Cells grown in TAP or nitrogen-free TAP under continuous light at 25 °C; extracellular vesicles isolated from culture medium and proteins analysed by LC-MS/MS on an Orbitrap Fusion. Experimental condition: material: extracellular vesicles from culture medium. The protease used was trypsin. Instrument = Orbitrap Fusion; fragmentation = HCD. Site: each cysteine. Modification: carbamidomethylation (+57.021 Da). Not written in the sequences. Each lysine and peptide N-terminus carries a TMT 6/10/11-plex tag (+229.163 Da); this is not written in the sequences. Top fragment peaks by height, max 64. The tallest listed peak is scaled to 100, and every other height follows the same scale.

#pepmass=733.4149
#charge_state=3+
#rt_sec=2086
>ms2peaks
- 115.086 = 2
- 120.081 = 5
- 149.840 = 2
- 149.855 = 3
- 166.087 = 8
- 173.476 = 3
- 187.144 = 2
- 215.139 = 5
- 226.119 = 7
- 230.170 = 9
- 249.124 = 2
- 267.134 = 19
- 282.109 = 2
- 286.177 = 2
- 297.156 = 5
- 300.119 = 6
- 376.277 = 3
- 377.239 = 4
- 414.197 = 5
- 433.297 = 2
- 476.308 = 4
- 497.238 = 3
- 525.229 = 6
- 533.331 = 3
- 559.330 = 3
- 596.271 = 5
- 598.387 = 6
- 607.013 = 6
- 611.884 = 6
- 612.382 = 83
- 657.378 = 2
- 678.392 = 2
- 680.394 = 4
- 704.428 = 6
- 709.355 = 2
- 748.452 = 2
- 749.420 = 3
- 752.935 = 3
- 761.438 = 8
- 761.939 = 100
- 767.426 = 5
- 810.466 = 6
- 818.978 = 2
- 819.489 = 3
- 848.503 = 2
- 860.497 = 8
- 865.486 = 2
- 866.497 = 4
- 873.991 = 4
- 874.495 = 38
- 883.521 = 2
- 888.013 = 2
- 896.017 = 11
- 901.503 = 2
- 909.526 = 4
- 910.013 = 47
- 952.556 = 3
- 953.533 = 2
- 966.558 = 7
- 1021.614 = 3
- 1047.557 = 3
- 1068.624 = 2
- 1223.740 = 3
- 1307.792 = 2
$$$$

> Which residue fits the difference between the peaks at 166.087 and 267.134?
A gap of 101.047 fits threonine (T), residue mass 101.048.

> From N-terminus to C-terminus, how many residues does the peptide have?
Number of residues: 16.

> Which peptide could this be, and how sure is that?
FVGFSVKPSDPQAITF, probability 99%

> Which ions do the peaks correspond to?
120.081 = F immonium; 166.087 = y(1)+; 187.144 = internal IT-CO; 215.139 = internal IT; 226.119 = internal PQ; 230.170 = whole tag; 249.124 = y(2)-H2O+; 267.134 = y(2)+; 282.109 = internal PSD-H2O; 286.177 = internal AIT; 297.156 = internal PQA; 300.119 = internal PSD; 377.239 = b(1)+; 476.308 = b(2)+; 525.229 = internal PSDPQ; 533.331 = b(3)+; 596.271 = internal PSDPQA; 612.382 = b(7)++; 657.378 = internal KPSD; 680.394 = b(4)+; 704.428 = b(9)++; 749.420 = b(5)-H2O+; 752.935 = b(10)-H2O++; 761.939 = b(10)++; 767.426 = b(5)+; 810.466 = b(11)++; 865.486 = b(12)-H2O++; 866.497 = b(6)+; 874.495 = b(12)++; 901.503 = b(13)-NH3++; 910.013 = b(13)++; 966.558 = b(14)++

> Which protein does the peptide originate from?
Flagellar associated protein (CHLRE_02g081050v5, A0A2K3E0J7), residues 178 to 193.

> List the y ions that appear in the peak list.
y1 and y2.